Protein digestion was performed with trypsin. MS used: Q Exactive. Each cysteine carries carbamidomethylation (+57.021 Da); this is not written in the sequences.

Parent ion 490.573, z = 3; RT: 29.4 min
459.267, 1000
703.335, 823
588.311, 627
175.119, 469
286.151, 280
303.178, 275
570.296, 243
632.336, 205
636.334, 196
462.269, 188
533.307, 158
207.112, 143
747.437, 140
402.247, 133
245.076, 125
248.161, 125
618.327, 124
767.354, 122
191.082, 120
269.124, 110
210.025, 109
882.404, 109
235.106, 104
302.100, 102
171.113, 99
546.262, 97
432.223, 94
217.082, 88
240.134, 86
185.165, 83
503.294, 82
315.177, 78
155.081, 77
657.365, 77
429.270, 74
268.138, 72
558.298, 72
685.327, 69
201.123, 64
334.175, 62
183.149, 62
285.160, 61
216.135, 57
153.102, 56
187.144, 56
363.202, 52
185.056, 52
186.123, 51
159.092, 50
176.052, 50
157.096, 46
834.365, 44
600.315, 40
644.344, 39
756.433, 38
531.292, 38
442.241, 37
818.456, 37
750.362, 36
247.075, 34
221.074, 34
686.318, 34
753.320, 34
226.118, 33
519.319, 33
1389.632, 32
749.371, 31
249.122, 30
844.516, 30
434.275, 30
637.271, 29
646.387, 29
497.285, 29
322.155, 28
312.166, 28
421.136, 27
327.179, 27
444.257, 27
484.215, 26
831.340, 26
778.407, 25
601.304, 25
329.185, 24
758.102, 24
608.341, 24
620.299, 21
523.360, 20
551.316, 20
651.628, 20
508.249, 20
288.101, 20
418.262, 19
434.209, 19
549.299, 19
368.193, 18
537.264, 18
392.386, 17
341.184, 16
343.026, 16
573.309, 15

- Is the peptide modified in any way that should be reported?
  None.

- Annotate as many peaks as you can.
  175.119 is y1, 303.178 is y2, 402.247 is y3, 459.267 is y4, 588.311 is y5, 703.335 is y6, 216.135 is b2, 363.202 is b3, 462.269 is b4, 549.299 is b5, 636.334 is b6, 882.404 is b8, 286.151 is y2-NH3, 442.241 is y4-NH3, 570.296 is y5-H2O, 685.327 is y6-H2O, 686.318 is y6-NH3, 444.257 is b4-H2O, 531.292 is b5-H2O, 618.327 is b6-H2O, 749.371 is b7-H2O, 434.275 is a4, 608.341 is a6, 157.096 is int. GV, 207.112 is int. SF-CO, 217.082 is int. DE-CO, 235.106 is int. SF, 245.076 is int. DE, 247.075 is int. MD, 302.100 is int. DEG, 334.175 is int. SFV, 421.136 is int. SSMD

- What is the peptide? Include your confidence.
  KSFVSSMDEGVQR
Estimated confidence: 0.99
Next best: n/a

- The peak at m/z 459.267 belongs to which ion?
  Ion: y4. m/z: 459.267. Corresponds to the last 4 residues (GVQR), charge 1+.

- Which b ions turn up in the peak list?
  b2, b3, b4, b5, b6 and b8.

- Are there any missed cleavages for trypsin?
  The sequence shows 1: after K1.

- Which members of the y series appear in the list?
  y1, y2, y3, y4, y5 and y6.